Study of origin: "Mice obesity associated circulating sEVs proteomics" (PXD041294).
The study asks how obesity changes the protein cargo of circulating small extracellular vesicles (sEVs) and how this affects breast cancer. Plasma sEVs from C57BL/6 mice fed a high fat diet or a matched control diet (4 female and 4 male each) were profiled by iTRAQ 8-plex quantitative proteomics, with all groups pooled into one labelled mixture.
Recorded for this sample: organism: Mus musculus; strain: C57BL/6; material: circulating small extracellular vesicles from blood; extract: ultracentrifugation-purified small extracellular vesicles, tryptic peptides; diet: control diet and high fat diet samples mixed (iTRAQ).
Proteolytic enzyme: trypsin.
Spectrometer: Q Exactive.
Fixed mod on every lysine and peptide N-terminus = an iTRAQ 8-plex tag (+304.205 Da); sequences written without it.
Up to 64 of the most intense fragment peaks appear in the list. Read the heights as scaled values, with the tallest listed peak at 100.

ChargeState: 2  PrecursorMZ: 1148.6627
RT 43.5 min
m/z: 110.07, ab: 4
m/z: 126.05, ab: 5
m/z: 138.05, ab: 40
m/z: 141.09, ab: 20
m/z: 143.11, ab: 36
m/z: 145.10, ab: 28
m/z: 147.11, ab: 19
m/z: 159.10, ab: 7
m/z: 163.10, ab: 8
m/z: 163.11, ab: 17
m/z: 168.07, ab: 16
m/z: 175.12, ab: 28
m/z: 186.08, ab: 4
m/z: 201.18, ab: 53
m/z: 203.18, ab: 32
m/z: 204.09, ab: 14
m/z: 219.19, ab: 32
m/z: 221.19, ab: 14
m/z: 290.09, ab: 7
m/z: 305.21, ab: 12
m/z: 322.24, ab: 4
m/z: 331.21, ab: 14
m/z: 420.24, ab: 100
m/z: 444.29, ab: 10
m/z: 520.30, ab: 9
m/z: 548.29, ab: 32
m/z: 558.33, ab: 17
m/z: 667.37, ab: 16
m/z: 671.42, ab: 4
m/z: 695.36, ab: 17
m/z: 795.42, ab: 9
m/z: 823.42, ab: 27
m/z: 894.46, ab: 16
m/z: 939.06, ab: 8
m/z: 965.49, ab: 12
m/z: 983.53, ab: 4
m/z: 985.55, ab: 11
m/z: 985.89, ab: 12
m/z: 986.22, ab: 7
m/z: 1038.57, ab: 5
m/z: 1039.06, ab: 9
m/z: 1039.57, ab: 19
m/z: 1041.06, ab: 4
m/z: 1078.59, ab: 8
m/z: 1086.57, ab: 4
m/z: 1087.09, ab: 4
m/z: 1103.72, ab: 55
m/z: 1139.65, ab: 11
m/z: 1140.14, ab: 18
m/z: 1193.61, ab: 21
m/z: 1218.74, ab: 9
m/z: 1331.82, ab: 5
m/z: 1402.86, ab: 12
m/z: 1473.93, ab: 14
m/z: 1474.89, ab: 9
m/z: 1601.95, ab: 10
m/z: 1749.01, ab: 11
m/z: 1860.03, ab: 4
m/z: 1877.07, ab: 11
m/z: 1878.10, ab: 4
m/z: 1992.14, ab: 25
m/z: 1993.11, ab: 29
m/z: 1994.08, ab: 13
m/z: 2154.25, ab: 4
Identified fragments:
y1 175.12
y3 331.21
y4 444.29
y5 558.33
y6 671.42
y7 1103.72
y8 1218.74
y9 1331.82
y10 1402.86
y12 1601.95
y13 1749.01
y14 1877.07
y14^2+ 939.06
b1 420.24
b2 548.29
b3 695.36
b4 823.42
b5 894.46
b6 965.49
b7 1078.59
b8 1193.61
y14-NH3 1860.03
a2 520.30
a3 667.37
a4 795.42
precursor-H2O^2+ 1139.65
precursor-NH3^2+ 1140.14
intact tag 305.21
Sequence: DQFQAALDKINIGVR
Assignment confidence: 99%
Calculated mass: 2295.3160 Da
Precursor mass error: -2.3 ppm
Intensity explained: 49%
Backbone bonds with an ion: 13 of 14
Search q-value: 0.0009
Order taken from the database: G13-V14